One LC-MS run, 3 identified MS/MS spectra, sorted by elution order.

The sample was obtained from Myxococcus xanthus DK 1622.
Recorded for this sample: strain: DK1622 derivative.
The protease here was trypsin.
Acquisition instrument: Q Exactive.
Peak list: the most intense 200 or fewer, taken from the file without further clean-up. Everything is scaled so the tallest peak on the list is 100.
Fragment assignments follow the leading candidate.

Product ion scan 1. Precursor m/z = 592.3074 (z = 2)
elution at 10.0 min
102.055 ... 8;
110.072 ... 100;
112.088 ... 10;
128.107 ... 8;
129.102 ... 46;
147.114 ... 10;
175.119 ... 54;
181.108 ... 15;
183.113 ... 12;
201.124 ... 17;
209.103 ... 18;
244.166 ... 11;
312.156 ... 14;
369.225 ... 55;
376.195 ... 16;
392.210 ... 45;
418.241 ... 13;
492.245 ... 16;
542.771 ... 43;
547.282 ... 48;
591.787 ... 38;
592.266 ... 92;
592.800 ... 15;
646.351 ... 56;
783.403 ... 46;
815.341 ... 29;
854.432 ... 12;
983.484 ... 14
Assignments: 175.119 (y1 +R) | 418.241 (y4 +ATA) | 547.282 (y5 +E) | 646.351 (y6 +V) | 783.403 (y7 +H) | 392.210 (y7²⁺) | 854.432 (y8 +A) | 983.484 (y9 +E) | 492.245 (y9²⁺) | 542.771 (y10²⁺ +T) | 201.124 (b2 +VT) | 183.113 (b2-H2O) | 312.156 (b3-H2O) | 181.108 (internal AH-CO) | 209.103 (internal AH) | 102.055 (Imm-E) | 110.072 (Imm-H) | 112.088 (Imm-R-NH3)
Best hit: VTEAHVEATAR
Match confidence: 99%

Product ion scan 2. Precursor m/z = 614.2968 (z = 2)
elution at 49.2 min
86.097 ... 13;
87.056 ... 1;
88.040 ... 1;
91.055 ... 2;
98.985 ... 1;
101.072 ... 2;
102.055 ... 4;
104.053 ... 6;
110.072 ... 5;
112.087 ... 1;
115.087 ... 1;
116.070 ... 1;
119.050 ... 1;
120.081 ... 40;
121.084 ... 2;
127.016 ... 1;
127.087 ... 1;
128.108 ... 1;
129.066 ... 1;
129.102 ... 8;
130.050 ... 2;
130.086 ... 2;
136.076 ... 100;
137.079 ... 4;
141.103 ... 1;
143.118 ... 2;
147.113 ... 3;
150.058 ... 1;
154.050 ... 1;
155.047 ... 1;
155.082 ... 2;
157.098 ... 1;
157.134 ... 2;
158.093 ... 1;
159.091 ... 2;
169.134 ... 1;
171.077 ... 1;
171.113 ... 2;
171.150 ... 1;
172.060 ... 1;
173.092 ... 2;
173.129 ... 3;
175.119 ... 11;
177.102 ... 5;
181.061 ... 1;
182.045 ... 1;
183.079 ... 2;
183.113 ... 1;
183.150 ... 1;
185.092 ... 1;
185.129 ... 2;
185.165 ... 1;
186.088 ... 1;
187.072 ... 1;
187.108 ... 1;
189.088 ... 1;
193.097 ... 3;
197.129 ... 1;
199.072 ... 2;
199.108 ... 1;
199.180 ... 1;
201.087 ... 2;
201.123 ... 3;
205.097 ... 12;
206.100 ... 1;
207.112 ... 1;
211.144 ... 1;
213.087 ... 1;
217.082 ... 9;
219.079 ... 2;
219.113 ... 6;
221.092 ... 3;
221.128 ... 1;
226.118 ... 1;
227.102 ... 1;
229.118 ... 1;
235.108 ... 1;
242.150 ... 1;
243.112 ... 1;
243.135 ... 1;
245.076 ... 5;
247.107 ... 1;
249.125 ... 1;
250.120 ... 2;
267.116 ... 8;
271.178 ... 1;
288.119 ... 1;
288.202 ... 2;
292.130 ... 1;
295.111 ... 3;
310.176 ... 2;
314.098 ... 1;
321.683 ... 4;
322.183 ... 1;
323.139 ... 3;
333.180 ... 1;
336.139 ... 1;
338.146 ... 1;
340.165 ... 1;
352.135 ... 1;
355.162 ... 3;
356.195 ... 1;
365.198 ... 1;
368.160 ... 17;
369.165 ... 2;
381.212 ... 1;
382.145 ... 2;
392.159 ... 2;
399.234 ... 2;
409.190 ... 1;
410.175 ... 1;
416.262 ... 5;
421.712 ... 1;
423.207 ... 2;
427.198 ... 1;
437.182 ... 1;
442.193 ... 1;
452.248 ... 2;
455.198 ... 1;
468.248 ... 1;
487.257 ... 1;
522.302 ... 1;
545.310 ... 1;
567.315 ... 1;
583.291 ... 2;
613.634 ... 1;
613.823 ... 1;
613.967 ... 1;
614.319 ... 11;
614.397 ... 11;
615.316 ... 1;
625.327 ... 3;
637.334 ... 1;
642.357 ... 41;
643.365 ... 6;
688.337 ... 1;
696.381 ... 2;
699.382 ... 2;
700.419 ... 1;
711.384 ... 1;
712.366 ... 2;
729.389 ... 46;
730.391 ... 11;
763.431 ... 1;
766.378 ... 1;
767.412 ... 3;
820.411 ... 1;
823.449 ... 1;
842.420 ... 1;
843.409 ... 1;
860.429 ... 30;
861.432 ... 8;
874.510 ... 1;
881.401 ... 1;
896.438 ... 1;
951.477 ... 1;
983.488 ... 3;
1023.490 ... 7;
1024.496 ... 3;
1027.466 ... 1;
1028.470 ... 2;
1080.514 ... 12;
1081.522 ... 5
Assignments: 175.119 (y1 +R) | 288.202 (y2 +I) | 416.262 (y3 +Q) | 642.357 (y5 +PE) | 321.683 (y5²⁺) | 729.389 (y6 +S) | 365.198 (y6²⁺) | 860.429 (y7 +M) | 1023.490 (y8 +Y) | 1080.514 (y9 +G) | 205.097 (b2 +FG) | 368.160 (b3 +Y) | 158.093 (y1-NH3) | 271.178 (y2-NH3) | 399.234 (y3-NH3) | 625.327 (y5-NH3) | 711.384 (y6-H2O) | 712.366 (y6-NH3) | 356.195 (y6-H2O²⁺) | 842.420 (y7-H2O) | 843.409 (y7-NH3) | 421.712 (y7-H2O²⁺) | 177.102 (a2) | 340.165 (a3) | 157.098 (internal SP-CO) | 185.092 (internal SP) | 193.097 (internal GY-CO) | 199.108 (internal PE-CO) | 219.079 (internal MS) | 221.092 (internal GY) | 227.102 (internal PE) | 242.150 (internal QI) | 267.116 (internal YM-CO) | 295.111 (internal YM) | 352.135 (internal GYM) | 355.162 (internal PEQ) | 382.145 (internal YMS) | 442.193 (internal SPEQ) | 468.248 (internal PEQI) | 86.097 (Imm-L/I) | 101.072 (Imm-Q) | 102.055 (Imm-E) | 104.053 (Imm-M) | 112.087 (Imm-R-NH3) | 120.081 (Imm-F) | 136.076 (Imm-Y) | 121.084 (Imm-F isotope) | 137.079 (Imm-Y isotope) | 206.100 (b2 isotope) | 322.183 (y5²⁺ isotope) | 369.165 (b3 isotope) | 643.365 (y5 isotope) | 730.391 (y6 isotope) | 861.432 (y7 isotope) | 1024.496 (y8 isotope) | 1081.522 (y9 isotope)
Best hit: FGYMSPEQIR
Match confidence: 99%

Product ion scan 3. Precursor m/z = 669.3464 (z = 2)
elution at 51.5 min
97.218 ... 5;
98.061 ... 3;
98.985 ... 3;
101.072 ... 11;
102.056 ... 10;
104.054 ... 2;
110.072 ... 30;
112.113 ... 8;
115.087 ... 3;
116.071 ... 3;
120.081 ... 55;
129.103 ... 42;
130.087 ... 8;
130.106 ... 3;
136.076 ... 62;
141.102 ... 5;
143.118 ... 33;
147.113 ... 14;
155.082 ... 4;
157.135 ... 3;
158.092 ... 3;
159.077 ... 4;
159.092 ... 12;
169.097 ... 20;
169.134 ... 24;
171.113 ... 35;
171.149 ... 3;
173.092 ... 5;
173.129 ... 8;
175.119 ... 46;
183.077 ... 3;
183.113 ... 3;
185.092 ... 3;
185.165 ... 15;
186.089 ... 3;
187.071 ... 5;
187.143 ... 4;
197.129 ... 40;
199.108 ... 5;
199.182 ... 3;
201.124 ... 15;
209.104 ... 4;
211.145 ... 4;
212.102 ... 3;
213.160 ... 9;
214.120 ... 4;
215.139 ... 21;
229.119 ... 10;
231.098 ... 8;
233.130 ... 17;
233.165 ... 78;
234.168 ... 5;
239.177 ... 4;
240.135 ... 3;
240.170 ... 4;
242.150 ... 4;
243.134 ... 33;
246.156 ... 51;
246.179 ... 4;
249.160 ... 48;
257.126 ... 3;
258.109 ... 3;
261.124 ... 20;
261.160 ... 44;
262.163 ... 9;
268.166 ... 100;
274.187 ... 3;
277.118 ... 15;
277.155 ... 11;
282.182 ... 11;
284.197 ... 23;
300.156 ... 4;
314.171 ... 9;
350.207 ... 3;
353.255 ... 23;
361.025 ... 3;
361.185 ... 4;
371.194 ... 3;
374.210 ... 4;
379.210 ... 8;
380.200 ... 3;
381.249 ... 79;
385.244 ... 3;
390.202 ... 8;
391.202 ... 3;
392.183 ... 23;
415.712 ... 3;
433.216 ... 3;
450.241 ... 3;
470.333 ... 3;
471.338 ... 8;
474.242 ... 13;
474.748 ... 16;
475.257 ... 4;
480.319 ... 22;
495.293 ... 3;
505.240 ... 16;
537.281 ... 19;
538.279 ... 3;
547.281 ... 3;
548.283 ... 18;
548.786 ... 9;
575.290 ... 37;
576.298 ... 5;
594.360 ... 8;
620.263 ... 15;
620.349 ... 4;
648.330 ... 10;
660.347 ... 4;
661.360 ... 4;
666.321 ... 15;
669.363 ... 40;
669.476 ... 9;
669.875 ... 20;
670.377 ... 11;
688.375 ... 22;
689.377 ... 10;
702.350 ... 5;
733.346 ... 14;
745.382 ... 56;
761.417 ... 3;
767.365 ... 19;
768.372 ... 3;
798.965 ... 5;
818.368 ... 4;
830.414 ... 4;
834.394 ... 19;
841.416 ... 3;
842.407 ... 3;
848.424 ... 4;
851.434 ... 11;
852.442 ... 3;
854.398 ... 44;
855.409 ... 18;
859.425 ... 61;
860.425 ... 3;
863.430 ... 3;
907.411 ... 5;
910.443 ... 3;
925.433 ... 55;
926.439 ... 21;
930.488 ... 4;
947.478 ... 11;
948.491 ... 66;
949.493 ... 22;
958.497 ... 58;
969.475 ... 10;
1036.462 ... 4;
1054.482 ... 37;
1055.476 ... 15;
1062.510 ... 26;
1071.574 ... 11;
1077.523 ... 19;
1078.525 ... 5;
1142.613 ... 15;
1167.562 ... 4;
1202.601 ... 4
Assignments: 175.119 (y1 +R) | 474.242 (y4 +ANN) | 575.290 (y5 +T) | 688.375 (y6 +I) | 851.434 (y7 +Y) | 948.491 (y8 +P) | 474.748 (y8²⁺) | 1077.523 (y9 +E) | 261.160 (b2 +IF) | 390.202 (b3 +E) | 158.092 (y1-NH3) | 930.488 (y8-H2O) | 233.165 (a2) | 660.347 (prec-H2O²⁺) | 374.210 (internal PYI) | 475.257 (internal PYIT) | 102.056 (Imm-E) | 120.081 (Imm-F) | 136.076 (Imm-Y) | 234.168 (a2 isotope) | 262.163 (b2 isotope) | 391.202 (b3 isotope) | 576.298 (y5 isotope) | 689.377 (y6 isotope) | 852.442 (y7 isotope) | 949.493 (y8 isotope) | 1078.525 (y9 isotope)
Best hit: IFEPYITANNR
Match confidence: 99%
Probable co-eluting peptide: GLLEASTESAGFR [z=2] - 171.113 (b2) | 284.197 (b3) | 379.210 (y3) | 537.281 (y5) | 666.321 (y6) | 767.365 (y7) | 854.398 (y8) | 925.433 (y9) | 1054.482 (y10) | 1167.562 (y11)